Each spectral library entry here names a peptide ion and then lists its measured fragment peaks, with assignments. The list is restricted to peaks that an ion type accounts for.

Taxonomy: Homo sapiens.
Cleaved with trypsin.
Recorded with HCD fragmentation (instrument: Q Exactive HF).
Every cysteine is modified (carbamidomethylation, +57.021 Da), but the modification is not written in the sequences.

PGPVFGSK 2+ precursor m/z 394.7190
120.0808 15 immonium F
127.0866 31 a2
129.1022 37 y1-H2O
130.0863 21 y1-NH3
147.1128 29 y1
155.0816 53 b2
169.1335 41 int(PV-CO)
197.1286 16 int(PV)
234.1446 13 y2
254.1501 12 int(GPV)
291.1661 33 y3
317.6817 30 y6^2
323.2076 12 a4
351.2032 7 b4
420.2235 7 y4-H2O
438.2347 77 y4
537.3038 19 y5
634.3555 51 y6
673.3646 8 y7-H2O
691.3772 100 y7
Probability: 0.99